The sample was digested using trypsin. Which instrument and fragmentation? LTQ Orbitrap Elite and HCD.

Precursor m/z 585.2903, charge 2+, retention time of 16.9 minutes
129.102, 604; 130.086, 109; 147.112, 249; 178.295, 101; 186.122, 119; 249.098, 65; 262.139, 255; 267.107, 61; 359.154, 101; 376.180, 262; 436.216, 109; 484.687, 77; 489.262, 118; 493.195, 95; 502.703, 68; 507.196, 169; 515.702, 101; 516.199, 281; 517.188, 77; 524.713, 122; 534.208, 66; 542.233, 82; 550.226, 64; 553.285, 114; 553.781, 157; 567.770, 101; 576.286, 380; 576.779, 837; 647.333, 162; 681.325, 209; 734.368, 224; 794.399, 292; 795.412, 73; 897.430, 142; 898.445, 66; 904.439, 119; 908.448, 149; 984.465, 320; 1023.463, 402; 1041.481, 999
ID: KGSYSSALNDK
Probability correct: 0.99
PTMs: none
Precursor mass error: -5.4 ppm
Neutral mass: 1168.566 Da
Residues whose order the peaks leave open: S6-A7
Ion assignments:
m/z 129.102: y1-H2O
m/z 130.086: y1-NH3
m/z 147.112: y1
m/z 186.122: b2
m/z 262.139: y2
m/z 359.154: y3-NH3
m/z 376.180: y3
m/z 436.216: b4
m/z 489.262: y4
m/z 576.286: prec-H2O(2+)
m/z 576.779: prec-NH3(2+)
m/z 647.333: y6
m/z 681.325: b7
m/z 734.368: y7
m/z 794.399: b8
m/z 897.430: y8
m/z 908.448: b9
m/z 984.465: y9
m/z 1023.463: b10
m/z 1041.481: y10